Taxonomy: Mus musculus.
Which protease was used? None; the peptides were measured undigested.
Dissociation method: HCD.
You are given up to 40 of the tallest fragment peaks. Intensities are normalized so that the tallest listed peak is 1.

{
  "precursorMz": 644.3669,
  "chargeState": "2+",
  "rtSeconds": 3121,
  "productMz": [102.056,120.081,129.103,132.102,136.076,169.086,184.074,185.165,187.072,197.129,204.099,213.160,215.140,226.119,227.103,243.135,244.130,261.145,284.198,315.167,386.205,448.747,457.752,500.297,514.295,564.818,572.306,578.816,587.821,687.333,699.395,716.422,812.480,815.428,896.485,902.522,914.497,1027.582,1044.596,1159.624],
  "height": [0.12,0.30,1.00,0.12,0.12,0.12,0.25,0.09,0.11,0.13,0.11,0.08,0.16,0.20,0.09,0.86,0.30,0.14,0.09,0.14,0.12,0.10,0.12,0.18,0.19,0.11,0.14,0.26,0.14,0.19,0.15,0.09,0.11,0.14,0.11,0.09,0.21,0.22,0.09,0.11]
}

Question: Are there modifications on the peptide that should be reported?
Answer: No modification to report.

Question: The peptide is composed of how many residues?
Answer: Residue count: 12.

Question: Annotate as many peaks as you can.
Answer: 132.102 [y1], 261.145 [y2], 716.422 [y6], 902.522 [y8], 1044.596 [y10], 1159.624 [y11], 244.130 [b2], 315.167 [b3], 386.205 [b4], 572.306 [b6], 687.333 [b7], 815.428 [b8], 914.497 [b9], 457.752 [b9(2+)], 1027.582 [b10], 514.295 [b10(2+)], 578.816 [b11(2+)], 243.135 [y2-18], 699.395 [y6-17], 226.119 [b2-18], 227.103 [b2-17], 896.485 [b9-18], 448.747 [b9-18(2+)], 185.165 [VL-28 internal], 187.072 [DA internal], 213.160 [VL internal], 102.056 [immonium E]

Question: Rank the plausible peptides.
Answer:
* KDAASVDKVLEL | confident

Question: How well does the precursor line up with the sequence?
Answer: By calculation the m/z is 644.3614, which means an error of +8.6 ppm.

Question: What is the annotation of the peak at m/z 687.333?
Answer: The ion b7 gives the peak at m/z 687.333; it corresponds to the first 7 residues (KDAASVD), charge 1+.

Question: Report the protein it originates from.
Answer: Heterogeneous nuclear ribonucleoprotein D-like (Hnrnpdl, Q9Z130), residues 78 to 89.